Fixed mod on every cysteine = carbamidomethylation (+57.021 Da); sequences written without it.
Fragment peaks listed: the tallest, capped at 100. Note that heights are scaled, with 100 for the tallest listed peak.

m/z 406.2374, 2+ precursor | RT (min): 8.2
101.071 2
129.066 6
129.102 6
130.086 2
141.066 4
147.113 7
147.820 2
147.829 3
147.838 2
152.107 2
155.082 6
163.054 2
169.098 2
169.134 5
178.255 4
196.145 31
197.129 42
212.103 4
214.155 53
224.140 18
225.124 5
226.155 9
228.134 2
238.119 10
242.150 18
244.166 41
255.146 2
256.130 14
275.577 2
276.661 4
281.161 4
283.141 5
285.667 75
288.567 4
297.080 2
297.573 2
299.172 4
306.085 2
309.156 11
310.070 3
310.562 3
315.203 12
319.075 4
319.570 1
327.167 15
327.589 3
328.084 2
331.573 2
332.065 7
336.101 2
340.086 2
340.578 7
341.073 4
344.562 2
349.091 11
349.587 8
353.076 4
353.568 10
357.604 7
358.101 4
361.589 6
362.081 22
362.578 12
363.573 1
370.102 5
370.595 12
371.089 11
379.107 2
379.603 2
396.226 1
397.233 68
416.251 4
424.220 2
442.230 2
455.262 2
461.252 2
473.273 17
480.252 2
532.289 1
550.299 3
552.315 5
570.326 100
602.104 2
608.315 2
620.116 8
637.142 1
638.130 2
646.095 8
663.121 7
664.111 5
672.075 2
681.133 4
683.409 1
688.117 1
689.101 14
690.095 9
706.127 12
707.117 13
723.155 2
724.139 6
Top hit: QLPGTAPK
Conf.: 99%
Modified residues: none
Molecular formula: C36H62N10O11
Calculated mass: 810.4600 Da
Mass error: +0.4 ppm
Cleavages seen: 7 of 7
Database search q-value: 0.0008
Precursor neutral mass: 810.460 Da
Residues the ladder does not order: none
Fragment ions:
ion	m/z
y_6	570.33
y_6 2+	285.67
parent-H2O 2+	397.23
a_2	214.16
y_2	244.17
b_2	242.15
b_2-H2O	224.14
y_5	473.27
internal-PGTA	327.17
internal-PGT	256.13
y_3	315.20
internal-PGT-H2O	238.12
y_2-H2O	226.16
y_1	147.11
y_1-H2O	129.10
internal-PG	155.08
b_2-NH3	225.12
y_6-H2O	552.32
y_6-H2O 2+	276.66
y_4	416.25
b_6-H2O	550.30
internal-PGTAP	424.22
y_1-NH3	130.09
a_1	101.07
y_5-H2O 2+	228.13
y_5-H2O	455.26
internal-AP	169.10
y_7	683.41
b_4	396.23

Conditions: Organism(s): Homo sapiens. The proteins were cleaved with trypsin. Run on Orbitrap Fusion Lumos, fragmented with HCD.